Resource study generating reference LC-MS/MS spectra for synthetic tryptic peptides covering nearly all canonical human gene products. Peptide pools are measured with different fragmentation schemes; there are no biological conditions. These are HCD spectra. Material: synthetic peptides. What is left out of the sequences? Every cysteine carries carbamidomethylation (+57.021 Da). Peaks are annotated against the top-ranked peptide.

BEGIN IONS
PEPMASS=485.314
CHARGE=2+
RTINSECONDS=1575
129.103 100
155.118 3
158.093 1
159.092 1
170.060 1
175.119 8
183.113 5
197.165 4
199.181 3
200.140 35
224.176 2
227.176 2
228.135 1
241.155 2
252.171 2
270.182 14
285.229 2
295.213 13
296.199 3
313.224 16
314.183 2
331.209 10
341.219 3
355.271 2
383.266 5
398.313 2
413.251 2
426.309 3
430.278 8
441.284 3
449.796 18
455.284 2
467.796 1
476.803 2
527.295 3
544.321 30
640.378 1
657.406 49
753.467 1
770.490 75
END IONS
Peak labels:
- 770.490: y7
- 657.406: y6
- 200.140: b2
- 544.321: y5
- 449.796: y8++
- 313.224: b3
- 295.213: b3-H2O
- 331.209: y3
- 430.278: y4
- 175.119: y1
- 183.113: b2-NH3
- 441.284: y8-NH3++
- 199.181: int LL-CO
- 527.295: y5-NH3
- 426.309: b4
- 341.219: int LLN
- 296.199: b3-NH3
- 314.183: y3-NH3
- 355.271: int KLL
- 476.803: p-NH3++
- 398.313: a4
- 227.176: int LL
- 413.251: y4-NH3
- 285.229: a3
- 753.467: y7-NH3
- 640.378: y6-NH3
- 158.093: y1-NH3
- 228.135: int LN
Rank 1: AKLLNVGVR [high, 99%]
Mods: none
Formula: C43H80N14O11
Theoretical neutral mass: 968.6131 Da
Bond coverage: 7 of 8
Measured neutral mass: 968.613 Da
Order taken from the database: G7-V8